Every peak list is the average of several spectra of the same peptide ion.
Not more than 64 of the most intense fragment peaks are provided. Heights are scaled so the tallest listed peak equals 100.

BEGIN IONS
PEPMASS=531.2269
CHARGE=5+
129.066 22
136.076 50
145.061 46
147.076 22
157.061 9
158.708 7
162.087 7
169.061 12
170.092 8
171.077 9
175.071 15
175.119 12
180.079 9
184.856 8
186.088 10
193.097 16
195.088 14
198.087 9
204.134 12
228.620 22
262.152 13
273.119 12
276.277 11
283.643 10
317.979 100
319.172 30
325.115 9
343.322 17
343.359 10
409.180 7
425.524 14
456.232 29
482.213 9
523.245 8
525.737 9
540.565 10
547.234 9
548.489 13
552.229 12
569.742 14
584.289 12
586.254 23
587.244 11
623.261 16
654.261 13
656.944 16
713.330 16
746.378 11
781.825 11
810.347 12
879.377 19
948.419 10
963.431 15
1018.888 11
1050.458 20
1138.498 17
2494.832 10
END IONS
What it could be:
#1 SGQSSGYTQHGSGSGHSSSYEQHGSR (0.99)
Elemental formula: C105H154N38O44; Calculated mass: 2651.0981 Da; Share of listed intensity explained: 49%; Bond coverage: 14 of 25; Protein's organism: Homo sapiens; Order not fixed by the main ion series: S1-G2, S4-Q9, S12-G15, H16-S17, S19-Y20
Peak assignments: 175.12 -> y1, 262.15 -> y2, 319.17 -> y3, 456.23 -> y4, 228.62 -> y4++, 584.29 -> y5, 713.33 -> y6, 963.43 -> y8, 482.21 -> y8++, 1050.46 -> y9, 525.74 -> y9++, 425.52 -> y11+++, 781.83 -> y15++, 810.35 -> y16++, 540.57 -> y16+++, 586.25 -> y17+++, 145.06 -> b2, 273.12 -> b3, 283.64 -> y5-H2O++, 147.08 -> internal-SS-CO, 157.06 -> internal-SS-H2O, 175.07 -> internal-SS, 186.09 -> internal-GQ, 195.09 -> internal-HG, 136.08 -> immonium Y

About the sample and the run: The specimen is from Homo sapiens. Tandem mass spectra were obtained by HCD.